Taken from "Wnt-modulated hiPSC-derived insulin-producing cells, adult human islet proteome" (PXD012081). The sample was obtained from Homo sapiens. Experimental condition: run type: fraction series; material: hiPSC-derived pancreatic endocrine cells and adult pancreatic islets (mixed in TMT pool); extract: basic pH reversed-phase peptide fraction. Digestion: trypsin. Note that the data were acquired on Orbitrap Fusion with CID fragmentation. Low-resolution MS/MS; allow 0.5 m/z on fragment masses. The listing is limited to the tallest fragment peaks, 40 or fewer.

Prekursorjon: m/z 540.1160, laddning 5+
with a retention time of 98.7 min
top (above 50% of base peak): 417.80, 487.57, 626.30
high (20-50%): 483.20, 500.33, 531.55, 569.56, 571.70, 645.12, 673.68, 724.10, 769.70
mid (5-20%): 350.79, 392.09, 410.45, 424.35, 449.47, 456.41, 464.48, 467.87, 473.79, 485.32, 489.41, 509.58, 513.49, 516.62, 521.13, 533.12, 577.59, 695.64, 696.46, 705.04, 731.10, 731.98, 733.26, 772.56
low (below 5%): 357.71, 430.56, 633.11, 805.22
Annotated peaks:
y5 2+: 456.41
y7 2+: 577.59
y8 2+: 626.30
y8 3+: 417.80
y10 2+: 705.04
b4 2+: 487.57
b6 2+: 571.70
b7 2+: 645.12
b8 2+: 673.68
b9 2+: 724.10
b10 2+: 772.56
Possible peptides:
* (tmt)-WAEK(tmt)PAFGTPLEEHLK(tmt)R (0.99)
Calculated monoisotopic mass: 2695.5418 Da
Error: +0.7 ppm
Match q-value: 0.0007
Protein's organism: Homo sapiens
Residues whose order the peaks leave open: W1-K4, P5-A6, L11-E12, E13-R17